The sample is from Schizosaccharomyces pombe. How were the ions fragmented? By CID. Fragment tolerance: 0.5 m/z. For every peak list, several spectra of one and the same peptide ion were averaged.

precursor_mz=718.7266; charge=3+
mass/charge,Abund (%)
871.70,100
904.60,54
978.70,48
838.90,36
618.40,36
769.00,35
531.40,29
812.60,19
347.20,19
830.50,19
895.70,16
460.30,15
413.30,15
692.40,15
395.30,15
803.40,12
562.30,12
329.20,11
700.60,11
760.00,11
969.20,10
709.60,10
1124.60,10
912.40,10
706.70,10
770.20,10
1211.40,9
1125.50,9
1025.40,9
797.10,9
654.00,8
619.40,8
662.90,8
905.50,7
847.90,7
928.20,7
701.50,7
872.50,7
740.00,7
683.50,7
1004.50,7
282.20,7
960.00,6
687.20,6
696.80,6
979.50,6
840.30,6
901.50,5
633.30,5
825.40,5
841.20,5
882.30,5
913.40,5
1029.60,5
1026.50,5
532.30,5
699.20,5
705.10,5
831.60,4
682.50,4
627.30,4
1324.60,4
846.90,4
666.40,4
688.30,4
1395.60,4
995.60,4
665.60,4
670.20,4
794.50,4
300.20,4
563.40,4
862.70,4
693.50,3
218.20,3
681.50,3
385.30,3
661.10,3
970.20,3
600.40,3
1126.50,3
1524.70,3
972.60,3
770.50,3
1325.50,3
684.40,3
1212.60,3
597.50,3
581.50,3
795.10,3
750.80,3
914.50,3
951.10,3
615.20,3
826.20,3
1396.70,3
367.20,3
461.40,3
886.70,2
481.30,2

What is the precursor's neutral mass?
The expression (m/z − 1.00728) × 3 evaluates to 2153.158 Da.

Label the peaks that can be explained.
218.20	y2
347.20	y3
460.30	y4
531.40	y5
618.40	y6
830.50	y8
901.50	y9
972.60	y10
1029.60	y11
665.60	y15^2+
871.70	y19^2+
928.20	y20^2+
978.70	y21^2+
300.20	b3
413.30	b4
581.50	b6
825.40	b8
627.30	b14^2+
1324.60	b15
662.90	b15^2+
769.00	b17^2+
904.60	b20^2+
969.20	b21^2+
329.20	y3-H2O
600.40	y6-H2O
282.20	b3-H2O
395.30	b4-H2O
692.40	b7-H2O
654.00	b15-H2O^2+
760.00	b17-H2O^2+
803.40	b18-H2O^2+
838.90	b19-H2O^2+
895.70	b20-H2O^2+
812.60	b18^2+ or y8-H2O
461.40	y4 iso1
532.30	y5 iso1
619.40	y6 iso1
693.50	b7-H2O iso1
831.60	y8 iso1
1325.50	b15 iso1

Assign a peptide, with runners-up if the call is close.
VVTIPAEDGSGVGAALVSALEAK
Conf.: confident

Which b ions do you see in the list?
b3, b4, b6, b8, b14, b15, b17, b20 and b21.

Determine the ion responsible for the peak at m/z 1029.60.
m/z 1029.60 = y11; the last 11 residues (GAALVSALEAK), charge 1+.

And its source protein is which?
Hexokinase-1 (hxk1, Q09756), residues 447 to 469.

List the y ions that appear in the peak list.
y2, y3, y4, y5, y6, y8, y9, y10, y11, y15, y19, y20 and y21.